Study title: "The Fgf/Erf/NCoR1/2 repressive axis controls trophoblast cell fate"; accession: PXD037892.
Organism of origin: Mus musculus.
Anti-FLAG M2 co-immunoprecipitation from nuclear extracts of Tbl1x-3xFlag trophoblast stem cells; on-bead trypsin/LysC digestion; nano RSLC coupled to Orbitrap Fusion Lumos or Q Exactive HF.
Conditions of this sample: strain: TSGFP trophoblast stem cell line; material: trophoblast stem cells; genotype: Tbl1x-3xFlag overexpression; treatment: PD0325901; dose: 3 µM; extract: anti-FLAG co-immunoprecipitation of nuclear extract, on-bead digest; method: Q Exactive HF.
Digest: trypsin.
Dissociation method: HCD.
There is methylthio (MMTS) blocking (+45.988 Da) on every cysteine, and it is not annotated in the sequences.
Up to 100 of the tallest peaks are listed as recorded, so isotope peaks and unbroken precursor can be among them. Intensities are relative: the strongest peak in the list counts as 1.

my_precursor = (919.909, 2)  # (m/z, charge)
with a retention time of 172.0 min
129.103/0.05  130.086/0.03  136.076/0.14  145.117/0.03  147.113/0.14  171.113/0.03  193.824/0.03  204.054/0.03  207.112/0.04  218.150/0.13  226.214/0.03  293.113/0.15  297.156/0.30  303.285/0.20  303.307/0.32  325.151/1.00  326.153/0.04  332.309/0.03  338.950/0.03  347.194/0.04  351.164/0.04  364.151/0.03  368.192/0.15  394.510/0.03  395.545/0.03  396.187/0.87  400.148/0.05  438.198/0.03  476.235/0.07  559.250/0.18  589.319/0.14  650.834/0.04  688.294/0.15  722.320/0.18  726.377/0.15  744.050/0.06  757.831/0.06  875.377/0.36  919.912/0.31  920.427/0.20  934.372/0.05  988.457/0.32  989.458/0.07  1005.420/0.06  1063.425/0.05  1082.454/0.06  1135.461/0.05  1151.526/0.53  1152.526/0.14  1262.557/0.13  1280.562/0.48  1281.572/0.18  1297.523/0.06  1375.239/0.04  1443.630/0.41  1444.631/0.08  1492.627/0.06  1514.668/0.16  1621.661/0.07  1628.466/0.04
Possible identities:
1. (-17.03)-QNVAYEYLCHLEEAK (0.99)
Explained intensity: 82%
Measured neutral mass: 1837.803 Da
Order not fixed by the main ion series: Q1-V3
Fragment assignments: 129.103 -> y1-H2O, 130.086 -> y1-NH3, 136.076 -> imm(Y), 147.113 -> y1, 171.113 -> internal VA, 218.150 -> y2, 293.113 -> internal YE, 297.156 -> a3, 325.151 -> b3, 326.153 -> b3+i, 347.194 -> y3, 364.151 -> internal AYE, 368.192 -> a4, 396.187 -> b4, 400.148 -> internal LCH, 476.235 -> y4, 559.250 -> b5, 589.319 -> y5, 688.294 -> b6, 722.320 -> y11²⁺, 726.377 -> y6, 757.831 -> y12²⁺, 875.377 -> y7, 919.912 -> precursor²⁺, 988.457 -> y8, 989.458 -> y8+i, 1151.526 -> y9, 1152.526 -> y9+i, 1262.557 -> y10-H2O, 1280.562 -> y10, 1281.572 -> y10+i, 1443.630 -> y11, 1444.631 -> y11+i, 1492.627 -> b12, 1514.668 -> y12, 1621.661 -> b13